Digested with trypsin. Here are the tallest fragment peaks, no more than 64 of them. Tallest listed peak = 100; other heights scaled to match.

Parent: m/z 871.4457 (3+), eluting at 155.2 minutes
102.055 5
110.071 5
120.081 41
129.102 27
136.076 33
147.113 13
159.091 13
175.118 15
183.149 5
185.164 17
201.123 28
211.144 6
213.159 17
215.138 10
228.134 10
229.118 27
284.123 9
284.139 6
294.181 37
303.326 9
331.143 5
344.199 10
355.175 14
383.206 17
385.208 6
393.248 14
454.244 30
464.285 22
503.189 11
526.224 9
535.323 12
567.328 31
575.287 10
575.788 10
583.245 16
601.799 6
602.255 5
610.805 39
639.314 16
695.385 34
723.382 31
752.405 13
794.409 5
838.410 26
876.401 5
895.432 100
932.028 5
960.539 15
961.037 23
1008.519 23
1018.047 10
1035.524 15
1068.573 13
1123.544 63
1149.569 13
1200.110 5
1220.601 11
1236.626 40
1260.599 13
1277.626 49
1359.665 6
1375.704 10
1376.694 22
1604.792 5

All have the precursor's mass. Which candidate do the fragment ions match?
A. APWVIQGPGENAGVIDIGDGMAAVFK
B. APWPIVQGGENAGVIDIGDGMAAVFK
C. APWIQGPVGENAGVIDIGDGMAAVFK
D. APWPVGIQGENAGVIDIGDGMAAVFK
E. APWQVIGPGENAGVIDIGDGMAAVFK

Choice A (APWVIQGPGENAGVIDIGDGMAAVFK). Totals of matched b and y ions: 22 for A, 18 for B, 18 for C, 18 for D and 20 for E.

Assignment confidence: very likely, 95%
Peak labels: 102.06 [imm(E)], 120.08 [imm(F)], 129.10 [y1-H2O], 147.11 [y1], 159.09 [imm(W)], 185.16 [int(VI-CO)], 201.12 [int(ID-CO)], 213.16 [int(VI)], 228.13 [int(AGV)], 229.12 [int(ID)], 284.12 [int(PGE)], 284.14 [int(PW)], 294.18 [y2], 331.14 [int(GMAA)], 355.18 [b3], 383.21 [int(PWV)], 385.21 [int(GVID)], 393.25 [y3], 454.24 [b4], 464.29 [y4], 526.22 [int(PGENAG)], 535.32 [y5], 567.33 [b5], 695.39 [b6], 723.38 [y7], 752.41 [b7], 838.41 [y8], 895.43 [y9], 1008.52 [y10], 1035.52 [b10], 1123.54 [y11], 1149.57 [b11], 1220.60 [b12], 1236.63 [y12], 1260.60 [b13-NH3], 1277.63 [b13], 1359.67 [b14-NH3], 1376.69 [b14], 1604.79 [b16]